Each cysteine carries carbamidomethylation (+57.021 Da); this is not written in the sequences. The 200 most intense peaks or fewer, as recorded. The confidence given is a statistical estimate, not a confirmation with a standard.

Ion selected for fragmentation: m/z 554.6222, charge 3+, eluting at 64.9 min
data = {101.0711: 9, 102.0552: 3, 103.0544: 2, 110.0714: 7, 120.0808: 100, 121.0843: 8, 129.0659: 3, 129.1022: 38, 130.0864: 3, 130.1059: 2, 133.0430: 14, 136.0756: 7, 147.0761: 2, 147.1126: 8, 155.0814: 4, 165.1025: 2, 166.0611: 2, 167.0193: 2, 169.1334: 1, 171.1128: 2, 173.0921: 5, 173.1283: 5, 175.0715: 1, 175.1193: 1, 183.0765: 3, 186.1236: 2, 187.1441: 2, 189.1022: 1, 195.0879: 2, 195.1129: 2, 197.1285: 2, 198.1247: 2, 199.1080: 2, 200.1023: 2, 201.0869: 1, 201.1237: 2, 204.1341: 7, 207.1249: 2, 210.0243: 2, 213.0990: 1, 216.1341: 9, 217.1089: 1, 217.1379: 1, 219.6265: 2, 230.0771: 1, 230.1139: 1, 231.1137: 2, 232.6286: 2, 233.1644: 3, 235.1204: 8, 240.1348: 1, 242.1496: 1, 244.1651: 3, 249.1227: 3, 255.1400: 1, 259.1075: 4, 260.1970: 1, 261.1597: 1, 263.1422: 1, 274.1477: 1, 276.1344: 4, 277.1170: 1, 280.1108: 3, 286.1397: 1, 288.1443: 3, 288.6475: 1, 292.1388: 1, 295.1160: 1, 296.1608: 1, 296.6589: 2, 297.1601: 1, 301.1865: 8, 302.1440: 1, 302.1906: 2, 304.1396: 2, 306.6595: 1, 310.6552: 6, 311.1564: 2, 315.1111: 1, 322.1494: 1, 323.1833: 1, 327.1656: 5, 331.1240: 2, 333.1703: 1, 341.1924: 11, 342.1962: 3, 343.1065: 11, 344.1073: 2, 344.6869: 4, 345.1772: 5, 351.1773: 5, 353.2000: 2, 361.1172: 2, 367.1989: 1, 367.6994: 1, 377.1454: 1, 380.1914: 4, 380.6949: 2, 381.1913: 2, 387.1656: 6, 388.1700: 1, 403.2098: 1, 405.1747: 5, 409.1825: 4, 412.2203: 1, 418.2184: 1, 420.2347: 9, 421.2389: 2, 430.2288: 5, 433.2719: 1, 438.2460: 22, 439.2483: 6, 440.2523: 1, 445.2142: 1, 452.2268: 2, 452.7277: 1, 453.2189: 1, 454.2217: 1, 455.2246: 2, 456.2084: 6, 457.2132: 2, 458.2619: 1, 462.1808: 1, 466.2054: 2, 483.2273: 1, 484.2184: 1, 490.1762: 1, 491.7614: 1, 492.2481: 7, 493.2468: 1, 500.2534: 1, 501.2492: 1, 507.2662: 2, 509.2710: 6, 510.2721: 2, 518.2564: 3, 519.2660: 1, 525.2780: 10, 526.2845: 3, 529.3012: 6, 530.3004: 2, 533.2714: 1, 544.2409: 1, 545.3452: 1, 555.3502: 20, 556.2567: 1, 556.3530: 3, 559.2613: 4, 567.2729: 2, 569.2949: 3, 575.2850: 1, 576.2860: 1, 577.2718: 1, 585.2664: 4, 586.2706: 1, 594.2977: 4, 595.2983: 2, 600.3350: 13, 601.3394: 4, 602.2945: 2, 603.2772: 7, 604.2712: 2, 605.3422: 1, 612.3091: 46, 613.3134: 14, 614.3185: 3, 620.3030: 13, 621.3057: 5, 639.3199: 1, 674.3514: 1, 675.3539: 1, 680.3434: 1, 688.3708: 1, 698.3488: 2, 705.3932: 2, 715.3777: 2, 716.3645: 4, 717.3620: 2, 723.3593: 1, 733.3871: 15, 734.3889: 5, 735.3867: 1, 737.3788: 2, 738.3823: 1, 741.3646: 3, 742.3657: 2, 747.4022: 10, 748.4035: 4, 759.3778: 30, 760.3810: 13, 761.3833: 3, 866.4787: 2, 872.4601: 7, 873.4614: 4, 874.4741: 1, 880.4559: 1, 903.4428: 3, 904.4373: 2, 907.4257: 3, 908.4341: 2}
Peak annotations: {"147.1126": "y1", "204.1341": "y2", "341.1924": "y3", "438.2460": "y4", "219.6265": "y4++", "525.2780": "y5", "263.1422": "y5++", "612.3091": "y6", "306.6595": "y6++", "759.3778": "y7", "380.1914": "y7++", "872.4601": "y8", "171.1128": "b1", "569.2949": "b9++", "129.1022": "y1-H2O", "130.0864": "y1-NH3", "186.1236": "y2-H2O", "323.1833": "y3-H2O", "420.2347": "y4-H2O", "507.2662": "y5-H2O", "594.2977": "y6-H2O", "741.3646": "y7-H2O", "491.7614": "y9-H2O++", "492.2481": "y9-NH3++", "737.3788": "y13-H2O++", "240.1348": "b2-H2O", "147.0761": "int(SS-CO)", "175.0715": "int(SS)", "195.0879": "int(HG)", "198.1247": "int(SK-H2O)", "207.1249": "int(PH-CO)", "216.1341": "int(SK)", "233.1644": "int(LF-CO)", "235.1204": "int(PH)", "242.1496": "int(QL)", "249.1227": "int(EF-CO)", "259.1075": "int(EF-H2O)", "261.1597": "int(LF)", "276.1344": "int(FQ)", "277.1170": "int(EF)", "292.1388": "int(PHG)", "304.1396": "int(SPH-H2O)", "322.1494": "int(SPH)", "327.1656": "int(SKE-H2O)", "345.1772": "int(SKE)", "387.1656": "int(EFQ-H2O)", "405.1747": "int(EFQ)", "409.1825": "int(SSPH)", "518.2564": "int(EFQL)", "533.2714": "int(KEFQ)", "101.0711": "imm(Q)", "102.0552": "imm(E)", "110.0714": "imm(H)", "120.0808": "imm(F)", "121.0843": "imm(F) isotope", "130.1059": "y1-H2O isotope", "217.1379": "int(SK) isotope", "342.1962": "y3 isotope", "380.6949": "y7++ isotope", "388.1700": "int(EFQ-H2O) isotope", "421.2389": "y4-H2O isotope", "439.2483": "y4 isotope", "440.2523": "y4 2nd isotope", "526.2845": "y5 isotope", "595.2983": "y6-H2O isotope", "613.3134": "y6 isotope", "614.3185": "y6 2nd isotope", "742.3657": "y7-H2O isotope", "760.3810": "y7 isotope", "761.3833": "y7 2nd isotope", "873.4614": "y8 isotope"}
Candidate peptides:
#1 (+42.01)-KSKEFQLFSSPHGK - 70%
#2 KSK(+42.01)EFQLFSSPHGK - 15%
Same sequence; the site is what is uncertain.
Protein match: Serotransferrin (TF, P02787)
Position in protein: 297-310

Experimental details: The specimen is from Homo sapiens. Fragmentation used: HCD.